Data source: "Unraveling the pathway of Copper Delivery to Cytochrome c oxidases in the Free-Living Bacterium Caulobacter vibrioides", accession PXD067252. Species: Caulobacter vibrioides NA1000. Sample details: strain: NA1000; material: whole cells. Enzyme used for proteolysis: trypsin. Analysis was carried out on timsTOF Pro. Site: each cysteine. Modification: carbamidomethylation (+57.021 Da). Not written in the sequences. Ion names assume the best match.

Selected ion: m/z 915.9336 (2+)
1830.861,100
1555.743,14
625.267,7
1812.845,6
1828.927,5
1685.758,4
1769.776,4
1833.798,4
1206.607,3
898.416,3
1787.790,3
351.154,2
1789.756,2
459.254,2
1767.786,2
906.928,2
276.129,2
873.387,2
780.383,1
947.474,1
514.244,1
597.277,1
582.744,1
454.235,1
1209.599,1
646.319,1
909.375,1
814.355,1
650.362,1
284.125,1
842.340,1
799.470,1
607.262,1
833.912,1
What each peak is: 1206.607 y10; 1555.743 y13; 276.129 b2; 625.267 b5; 607.262 b5-H2O; 597.277 a5; 906.928 precursor-H2O++; 1830.861 precursor
Candidates:
  FQPDHPYPGFHDFVK (tentative)
Observed mass: 1829.853 Da